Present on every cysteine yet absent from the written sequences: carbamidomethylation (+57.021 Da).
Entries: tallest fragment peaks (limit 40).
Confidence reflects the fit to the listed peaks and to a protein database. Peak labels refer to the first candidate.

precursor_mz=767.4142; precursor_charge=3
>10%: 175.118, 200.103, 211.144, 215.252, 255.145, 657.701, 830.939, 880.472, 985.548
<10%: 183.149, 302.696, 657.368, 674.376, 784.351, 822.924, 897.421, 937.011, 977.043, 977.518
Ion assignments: 175.12 (y(1)), 674.38 (y(12)++), 830.94 (y(15)++), 880.47 (y(16)++), 937.01 (y(17)++), 985.55 (y(18)++), 200.10 (b(3)), 977.04 (y(18)-NH3++), 183.15 (int PL-CO), 211.14 (int PL)
Peptide candidates:
* AGAMPLVQGQGVYVSTVRPVDR (0.90)
Mods: none; Precursor mass error: +4.4 ppm; Matched intensity: 72%; Backbone bonds with an ion: 7 of 21; Precursor neutral mass: 2299.221 Da

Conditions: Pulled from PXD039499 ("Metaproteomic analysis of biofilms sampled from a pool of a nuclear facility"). Biofilms were scraped from the walls of a nuclear facility storage pool at four locations. Each sample was analysed once by metaproteomics to identify taxa and compare the functions of the two main genera. Recorded for this sample: organism: biofilm bacterial community (Sphingomonas, Caulobacter, Acidovorax); material: biofilm scraped from pool wall; setting: storage pool for radioactive materials in a nuclear facility. The protease used was trypsin. Data were collected on Q Exactive HF.